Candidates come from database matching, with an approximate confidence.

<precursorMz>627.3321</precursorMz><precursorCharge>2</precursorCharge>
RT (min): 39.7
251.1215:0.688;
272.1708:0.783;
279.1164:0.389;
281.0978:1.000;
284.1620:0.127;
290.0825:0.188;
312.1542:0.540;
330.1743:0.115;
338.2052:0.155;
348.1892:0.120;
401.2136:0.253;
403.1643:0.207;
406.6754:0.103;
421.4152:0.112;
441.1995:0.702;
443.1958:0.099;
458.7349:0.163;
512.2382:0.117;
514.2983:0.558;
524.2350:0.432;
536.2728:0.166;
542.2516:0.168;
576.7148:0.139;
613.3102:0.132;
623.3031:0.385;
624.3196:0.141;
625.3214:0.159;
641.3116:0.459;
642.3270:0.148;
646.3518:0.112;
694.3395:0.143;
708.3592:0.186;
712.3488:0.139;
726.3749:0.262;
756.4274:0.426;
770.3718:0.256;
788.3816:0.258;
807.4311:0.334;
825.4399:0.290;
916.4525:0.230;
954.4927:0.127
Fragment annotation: 272.1708 = y2, 401.2136 = y3, 514.2983 = y4, 756.4274 = y6, 916.4525 = y7, 458.7349 = y7^2+, 338.2052 = b3, 403.1643 = internal-LC[+57.0215]E
Putative peptide: [-17.0265]-QILC[+57.0215]EILEPR
Probability correct: 99%
Also possible: nothing close
PTMs: cyclisation to pyroglutamate on the N-terminus and carbamidomethylation on C4; Elemental formula: C55H92N14O17S; Precursor error: +0.9 ppm; Bond coverage: 5 of 9; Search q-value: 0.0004; Protein: Cell division protein FtsA (ftsA, Q1D0T5); Position in protein: 290-299; Protein's organism: Myxococcus xanthus

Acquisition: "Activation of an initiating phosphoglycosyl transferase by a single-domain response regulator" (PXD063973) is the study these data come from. The sample was taken from Myxococcus xanthus DK 1622. The sample: strain: DK1622 background; material: cells. Enzyme: trypsin. Fragmentation: HCD; instrument: Orbitrap Exploris 480.